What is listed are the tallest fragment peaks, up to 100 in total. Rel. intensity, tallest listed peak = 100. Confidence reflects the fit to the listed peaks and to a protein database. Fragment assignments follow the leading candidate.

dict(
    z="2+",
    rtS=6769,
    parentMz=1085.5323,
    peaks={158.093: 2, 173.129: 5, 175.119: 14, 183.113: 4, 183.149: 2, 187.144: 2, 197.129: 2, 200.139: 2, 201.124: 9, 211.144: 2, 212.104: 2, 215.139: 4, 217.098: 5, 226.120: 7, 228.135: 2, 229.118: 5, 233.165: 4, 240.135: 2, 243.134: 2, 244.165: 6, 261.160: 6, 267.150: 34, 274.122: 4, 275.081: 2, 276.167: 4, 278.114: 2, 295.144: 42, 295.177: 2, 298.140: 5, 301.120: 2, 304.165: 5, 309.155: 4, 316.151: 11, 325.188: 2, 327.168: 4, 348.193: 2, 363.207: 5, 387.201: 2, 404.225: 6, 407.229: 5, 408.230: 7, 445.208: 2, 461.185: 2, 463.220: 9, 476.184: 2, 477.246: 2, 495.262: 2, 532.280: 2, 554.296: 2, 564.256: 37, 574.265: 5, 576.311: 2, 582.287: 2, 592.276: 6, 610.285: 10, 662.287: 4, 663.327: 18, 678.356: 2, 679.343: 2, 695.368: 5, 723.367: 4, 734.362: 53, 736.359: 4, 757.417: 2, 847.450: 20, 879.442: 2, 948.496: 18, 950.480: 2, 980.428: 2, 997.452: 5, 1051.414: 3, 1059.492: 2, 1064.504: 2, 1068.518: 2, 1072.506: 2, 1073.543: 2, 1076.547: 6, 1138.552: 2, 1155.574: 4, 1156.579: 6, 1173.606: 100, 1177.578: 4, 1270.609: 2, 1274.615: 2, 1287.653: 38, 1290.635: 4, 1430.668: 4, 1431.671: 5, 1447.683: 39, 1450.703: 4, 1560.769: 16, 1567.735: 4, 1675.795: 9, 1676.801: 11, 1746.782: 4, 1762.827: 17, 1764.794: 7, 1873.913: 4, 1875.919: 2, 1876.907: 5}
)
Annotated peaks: 175.119 is y1, 276.167 is y2, 404.225 is y3, 564.256 is y4, 663.327 is y5, 734.362 is y6, 847.450 is y7, 948.496 is y8, 1076.547 is y9, 1173.606 is y10, 1287.653 is y11, 1447.683 is y12, 1560.769 is y13, 1675.795 is y14, 1762.827 is y15, 1875.919 is y16, 158.093 is y1-17, 387.201 is y3-17, 1156.579 is y10-17, 1430.668 is y12-17, 173.129 is int(IS-28), 183.113 is int(IS-18), 187.144 is int(TI-28), 197.129 is int(TI-18), 201.124 is int(IS), 212.104 is int(NP), 215.139 is int(TI), 226.120 is int(PQ), 229.118 is int(DL), 233.165 is int(FI-28), 261.160 is int(FI), 274.122 is int(LC(+57.02)), 275.081 is int(C(+57.02)N), 298.140 is int(ISD-18), 309.155 is int(PQT-18), 316.151 is int(ISD), 327.168 is int(PQT), 348.193 is int(FIS), 463.220 is int(FISD), 476.184 is int(SDLC(+57.02)), 1431.671 is y12-17 M+1, 1676.801 is y14 M+1
Rank 1: M(+15.99)FISDLC(+57.02)NPQTIAVC(+57.02)QTR
Chance of being right: 90%
Alternative assignments: none in contention
Modifications: oxidation on M1, carbamidomethylation on C7 and carbamidomethylation on C15
Calculated mass: 2169.0017 Da
Error: +22.3 ppm
Bond coverage: 16 of 17
Measured neutral mass: 2169.050 Da
Residues the ladder does not order: M1-F2

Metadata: Digestion protease: trypsin. Data acquired on Q Exactive.